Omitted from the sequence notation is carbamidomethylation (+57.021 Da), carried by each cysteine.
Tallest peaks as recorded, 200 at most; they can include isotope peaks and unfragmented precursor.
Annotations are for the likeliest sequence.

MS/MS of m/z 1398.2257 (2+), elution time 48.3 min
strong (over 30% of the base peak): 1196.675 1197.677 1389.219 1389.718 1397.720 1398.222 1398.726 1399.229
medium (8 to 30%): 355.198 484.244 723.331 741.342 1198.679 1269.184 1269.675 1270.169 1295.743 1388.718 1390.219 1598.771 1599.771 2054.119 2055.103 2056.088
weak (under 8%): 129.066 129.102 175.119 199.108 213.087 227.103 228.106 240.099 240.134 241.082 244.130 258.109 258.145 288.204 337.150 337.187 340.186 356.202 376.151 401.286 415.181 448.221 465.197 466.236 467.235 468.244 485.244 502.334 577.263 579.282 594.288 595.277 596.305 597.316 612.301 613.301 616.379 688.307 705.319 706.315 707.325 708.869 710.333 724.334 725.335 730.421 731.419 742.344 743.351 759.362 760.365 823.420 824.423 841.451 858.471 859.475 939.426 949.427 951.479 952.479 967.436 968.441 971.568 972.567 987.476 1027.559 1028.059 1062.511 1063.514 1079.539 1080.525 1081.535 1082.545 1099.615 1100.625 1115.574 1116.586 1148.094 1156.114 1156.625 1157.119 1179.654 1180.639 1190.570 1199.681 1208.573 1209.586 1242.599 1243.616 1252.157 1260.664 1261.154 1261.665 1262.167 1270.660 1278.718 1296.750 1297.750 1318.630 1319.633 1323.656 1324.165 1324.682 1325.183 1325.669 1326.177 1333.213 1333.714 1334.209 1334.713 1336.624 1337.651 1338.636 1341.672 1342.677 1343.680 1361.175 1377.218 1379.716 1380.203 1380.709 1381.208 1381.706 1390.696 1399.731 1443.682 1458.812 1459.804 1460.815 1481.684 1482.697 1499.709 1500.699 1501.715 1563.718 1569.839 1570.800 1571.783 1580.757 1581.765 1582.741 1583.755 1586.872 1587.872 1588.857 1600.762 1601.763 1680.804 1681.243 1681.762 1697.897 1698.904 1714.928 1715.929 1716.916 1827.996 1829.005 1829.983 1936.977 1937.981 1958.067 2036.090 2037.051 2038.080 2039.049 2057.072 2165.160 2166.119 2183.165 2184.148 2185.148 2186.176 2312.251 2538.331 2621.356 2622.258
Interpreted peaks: 1398.222 p^2 isotope, 1398.726 p^2 2nd isotope, 1397.720 p^2, 1196.675 y10, 1389.219 p-NH3^2, 1399.229 p^2 3rd isotope, 1389.718 p-NH3^2 isotope, 1197.677 y10 isotope, 1388.718 p-H2O^2, 2054.119 y17, 1390.219 p-NH3^2 2nd isotope, 741.342 b6, 355.198 internal PEK, 723.331 b6-H2O, 1269.184 y21^2, 1598.771 b13, 1599.771 b13 isotope, 1198.679 y10 2nd isotope, 1295.743 y11, 484.244 internal PEKE, 227.103 internal PE, 742.344 b6 isotope, 1296.750 y11 isotope, 1458.812 y12, 1586.872 y13, 858.471 y7, 1459.804 y12 isotope, 1581.765 b13-NH3, 724.334 b6-H2O isotope, 1587.872 y13 isotope, 1156.625 y19^2 isotope, 1715.929 y14 isotope, 1714.928 y14, 1600.762 b13 2nd isotope, 2183.165 y18, 175.119 y1, 730.421 y6, 1580.757 b13-H2O, 1324.682 y22-NH3^2, 1179.654 y10-NH3, 1325.183 y22-NH3^2 isotope, 1499.709 b12, 1829.005 y15 isotope, 1208.573 b10, 258.109 b2, 1156.114 y19^2, 1260.664 y21-NH3^2, 1827.996 y15, 971.568 y8, 1080.525 b9, 356.202 internal PEK isotope, 1157.119 y19^2 2nd isotope, 199.108 internal PE-CO, 859.475 y7 isotope, 1460.815 y12 2nd isotope, 485.244 internal PEKE isotope, 1297.750 y11 2nd isotope, 1336.624 b11, 288.204 y2, 1333.714 y22^2 isotope, 1334.209 y22^2 2nd isotope, 240.134 internal EK-H2O, 612.301 b5, 616.379 y5, 725.335 b6-H2O 2nd isotope, 240.099 b2-H2O, 972.567 y8 isotope, 1062.511 b9-H2O, 2037.051 y17-NH3, 502.334 y4, 401.286 y3, 967.436 b8, 1081.535 b9 isotope, 337.187 internal PEK-H2O, 1190.570 b10-H2O, 1099.615 y9, 1481.684 b12-H2O, 731.419 y6 isotope, 596.305 internal PELQQ, 1199.681 y10 3rd isotope, 710.333 internal PEKEPE, 1482.697 b12-H2O isotope, 337.150 b3-H2O, 1569.839 y13-NH3, 594.288 b5-H2O, 743.351 b6 2nd isotope, 1028.059 y17^2 isotope, 1082.545 b9 2nd isotope, 468.244 internal PELQ, 1209.586 b10 isotope, 949.427 b8-H2O, 2166.119 y18-NH3, 1333.213 y22^2, 1698.904 y14-NH3 isotope, 228.106 internal PE isotope, 595.277 b5-NH3, 340.186 internal PEL, 258.145 internal EK, 1063.514 b9-H2O isotope, 613.301 b5 isotope, 1319.633 b11-NH3, 1027.559 y17^2, 1697.897 y14-NH3, 968.441 b8 isotope, 1936.977 b16, 841.451 y7-NH3, 1601.763 b13 3rd isotope, 2165.160 y18-H2O, 1334.713 y22^2 3rd isotope, 241.082 b2-NH3, 1937.981 b16 isotope, 1318.630 b11-H2O, 1100.625 y9 isotope, 1278.718 y11-NH3, 2036.090 y17-H2O
Best hit: EQPEKEPELQQYVPQLQNNTILR picked at isotope +1 - strong, 90%
Mods: none
Theoretical neutral mass: 2793.4297 Da
Explained intensity: 81%
Cleavages seen: 20 of 22
From protein: Eukaryotic translation initiation factor 3 subunit A (EIF3A, Q14152)
Organism: Homo sapiens
Precursor neutral mass: 2794.437 Da (M+1 peak)
Residues the ladder does not order: P3-E4, P7-E8

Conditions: Taxonomy: Homo sapiens. Proteolysis was carried out with trypsin. Peptide fragmentation: HCD.